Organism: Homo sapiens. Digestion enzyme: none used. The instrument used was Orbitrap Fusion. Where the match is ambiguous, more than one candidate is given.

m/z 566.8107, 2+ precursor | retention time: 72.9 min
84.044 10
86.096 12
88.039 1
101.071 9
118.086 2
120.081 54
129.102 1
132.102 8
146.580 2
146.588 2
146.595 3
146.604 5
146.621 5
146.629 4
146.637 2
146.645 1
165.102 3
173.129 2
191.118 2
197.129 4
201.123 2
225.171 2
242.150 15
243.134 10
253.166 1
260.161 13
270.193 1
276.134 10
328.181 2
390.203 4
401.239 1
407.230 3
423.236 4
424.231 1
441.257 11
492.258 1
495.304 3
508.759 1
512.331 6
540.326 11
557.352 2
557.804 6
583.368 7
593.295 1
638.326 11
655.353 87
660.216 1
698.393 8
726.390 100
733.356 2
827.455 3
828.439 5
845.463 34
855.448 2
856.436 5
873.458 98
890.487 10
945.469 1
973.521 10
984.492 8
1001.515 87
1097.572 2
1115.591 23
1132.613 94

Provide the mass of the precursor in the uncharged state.
1131.607 Da = 2 × (m/z − 1.00728).

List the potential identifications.
RLGNVDAFQL
Confidence: 99%
Next best: -

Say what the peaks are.
m/z 84.044: imm. Q-NH3
m/z 86.096: imm. L/I
m/z 88.039: imm. D
m/z 101.071: imm. Q
m/z 120.081: imm. F
m/z 132.102: y1+
m/z 242.150: y2-H2O+
m/z 243.134: y2-NH3+
m/z 253.166: b2-NH3+
m/z 260.161: y2+
m/z 270.193: b2+
m/z 276.134: internal FQ
m/z 328.181: b6++
m/z 390.203: y3-NH3+
m/z 407.230: y3+
m/z 424.231: b4-NH3+
m/z 441.257: b4+
m/z 492.258: b9-H2O++
m/z 512.331: a5+
m/z 540.326: b5+
m/z 557.804: precursor-H2O++
m/z 593.295: y5+
m/z 638.326: b6-NH3+
m/z 655.353: b6+
m/z 698.393: a7+
m/z 726.390: b7+
m/z 845.463: a8+
m/z 855.448: b8-H2O+
m/z 856.436: b8-NH3+
m/z 873.458: b8+
m/z 973.521: a9+
m/z 984.492: b9-NH3+
m/z 1001.515: b9+
m/z 1132.613: precursor+

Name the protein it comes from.
Pre-mRNA-processing-splicing factor 8 (PRPF8, Q6P2Q9), residues 565 to 574.

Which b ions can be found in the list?
b2, b4, b5, b6, b7, b8 and b9.

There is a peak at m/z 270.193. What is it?
m/z 270.193 is due to b2+, that is, the first 2 residues (RL), charge 1+.

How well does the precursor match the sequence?
m/z calculated: 566.8091. Resulting error: +2.8 ppm.